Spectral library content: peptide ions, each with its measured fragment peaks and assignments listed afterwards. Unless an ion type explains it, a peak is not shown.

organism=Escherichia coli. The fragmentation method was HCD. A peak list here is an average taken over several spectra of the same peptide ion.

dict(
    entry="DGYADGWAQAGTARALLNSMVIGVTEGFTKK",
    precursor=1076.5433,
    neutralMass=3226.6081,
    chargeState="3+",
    x=[336.120, 522.186, 580.349, 765.278, 810.432, 836.326, 909.515, 951.464, 966.527, 1068.593, 1079.613, 1097.110, 1132.625, 1133.130, 1178.680, 1196.651, 1223.658, 1232.182, 1309.721, 1353.726, 1396.771, 1411.243, 1411.746, 1446.766, 1510.800, 1604.771, 1605.779],
    int=[50, 15, 19, 23, 34, 20, 19, 15, 100, 17, 71, 39, 41, 66, 42, 50, 17, 83, 19, 38, 19, 26, 57, 22, 24, 16, 19],
    ion=["b3", "b5", "y5", "b7", "y7", "b8", "y8", "b19-NH3²⁺", "y9", "y20²⁺", "y10", "y21²⁺", "y22²⁺", "y22²⁺+i", "y11", "y23²⁺", "y24-NH3²⁺", "y24²⁺", "y12", "y26²⁺", "y13", "y27²⁺", "y27²⁺+i", "y28²⁺", "y14", "b16", "b16+i"]
)
Confidence in the match: 99%

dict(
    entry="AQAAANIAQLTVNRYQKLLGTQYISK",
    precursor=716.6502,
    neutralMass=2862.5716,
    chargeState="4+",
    x=[200.103, 234.145, 257.125, 328.161, 796.420, 841.471, 856.479, 888.832, 906.013, 909.507, 956.537, 1004.572, 1013.080, 1022.596, 1068.601, 1077.110, 1104.119, 1112.628, 1169.172],
    int=[94, 19, 18, 22, 35, 15, 13, 17, 17, 28, 53, 12, 49, 18, 17, 52, 15, 100, 17],
    ion=["b2", "y2", "int. AAN", "int. AAAN", "y7", "y22³⁺", "y14²⁺", "y24³⁺", "y15²⁺", "y8", "y16²⁺", "y9-H2O", "y17²⁺", "y9", "y18-NH3²⁺", "y18²⁺", "y19-NH3²⁺", "y19²⁺", "y20²⁺"]
)
Confidence in the match: 99%

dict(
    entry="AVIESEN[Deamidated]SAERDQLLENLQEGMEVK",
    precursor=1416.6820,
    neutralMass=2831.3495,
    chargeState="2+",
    x=[246.181, 284.197, 357.214, 375.224, 413.240, 506.265, 563.286, 692.328, 744.340, 803.360, 820.387, 933.470, 1036.017, 1036.508, 1045.017, 1047.513, 1102.530, 1176.563, 1187.553, 1210.573, 1275.095, 1289.641, 1302.581, 1331.634, 1407.677, 1408.175, 1430.636, 1513.753, 1515.734, 1530.784, 1543.724, 1628.808, 1656.812, 1785.854, 1801.911, 1899.899, 1984.994, 2012.985, 2089.035, 2141.035, 2204.053, 2270.081, 2587.166],
    int=[21, 9, 10, 11, 7, 8, 43, 25, 9, 9, 15, 10, 5, 7, 100, 20, 20, 17, 5, 11, 5, 10, 21, 8, 21, 41, 7, 5, 5, 11, 15, 5, 20, 22, 5, 10, 6, 16, 13, 15, 6, 14, 6],
    ion=["y2", "b3", "y3-H2O", "y3", "b4", "y4", "y5", "y6", "b7", "y7-NH3", "y7", "y8", "y18-H2O²⁺", "y18-NH3²⁺", "y18²⁺", "y9", "y19²⁺", "y10", "b11", "y21²⁺", "y22²⁺", "y11", "b12", "y23²⁺", "prec-H2O²⁺", "prec-NH3²⁺", "b13", "y13-NH3", "a14", "y13", "b14", "a15", "b15", "b16", "y15", "b17", "a18", "b18", "y18", "b19", "y19", "b20", "b23"]
)
Confidence in the match: 99%